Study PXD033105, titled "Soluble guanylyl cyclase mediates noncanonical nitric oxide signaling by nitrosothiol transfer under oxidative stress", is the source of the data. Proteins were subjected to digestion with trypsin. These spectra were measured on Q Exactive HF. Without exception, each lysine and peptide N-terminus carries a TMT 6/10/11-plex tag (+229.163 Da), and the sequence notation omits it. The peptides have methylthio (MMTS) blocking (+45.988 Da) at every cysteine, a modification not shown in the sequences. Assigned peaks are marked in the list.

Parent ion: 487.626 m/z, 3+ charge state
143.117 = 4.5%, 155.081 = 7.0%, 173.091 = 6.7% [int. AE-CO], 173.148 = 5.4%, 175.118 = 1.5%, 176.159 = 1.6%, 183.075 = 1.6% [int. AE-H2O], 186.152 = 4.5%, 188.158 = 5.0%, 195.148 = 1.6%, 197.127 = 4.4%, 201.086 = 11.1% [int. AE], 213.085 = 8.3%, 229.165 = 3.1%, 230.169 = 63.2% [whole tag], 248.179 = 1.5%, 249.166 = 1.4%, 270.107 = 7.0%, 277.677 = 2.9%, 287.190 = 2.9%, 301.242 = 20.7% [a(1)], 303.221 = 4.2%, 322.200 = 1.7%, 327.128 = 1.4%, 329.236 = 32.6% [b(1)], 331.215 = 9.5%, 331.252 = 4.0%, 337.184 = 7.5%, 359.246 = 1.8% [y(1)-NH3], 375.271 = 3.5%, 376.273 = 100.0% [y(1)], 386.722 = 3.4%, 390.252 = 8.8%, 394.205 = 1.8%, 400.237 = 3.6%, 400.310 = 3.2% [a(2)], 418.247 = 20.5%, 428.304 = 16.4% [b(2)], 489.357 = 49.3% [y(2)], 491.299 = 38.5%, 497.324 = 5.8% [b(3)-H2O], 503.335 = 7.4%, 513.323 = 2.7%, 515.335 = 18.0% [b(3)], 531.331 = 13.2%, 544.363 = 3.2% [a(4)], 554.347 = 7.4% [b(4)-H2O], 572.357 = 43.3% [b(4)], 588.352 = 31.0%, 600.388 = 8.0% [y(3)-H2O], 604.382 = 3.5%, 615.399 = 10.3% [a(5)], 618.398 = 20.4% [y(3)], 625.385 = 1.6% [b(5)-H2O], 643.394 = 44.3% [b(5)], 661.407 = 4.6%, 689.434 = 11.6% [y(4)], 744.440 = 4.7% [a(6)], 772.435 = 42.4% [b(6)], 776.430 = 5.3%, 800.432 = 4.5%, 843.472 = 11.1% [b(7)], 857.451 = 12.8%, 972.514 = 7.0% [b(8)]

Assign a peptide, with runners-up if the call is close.
VVSGAEAELK - 99%

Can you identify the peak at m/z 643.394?
The peak at m/z 643.394 is assigned to b(5), which represents the first 5 residues (VVSGA), charge 1+.

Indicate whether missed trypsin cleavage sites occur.
None were missed.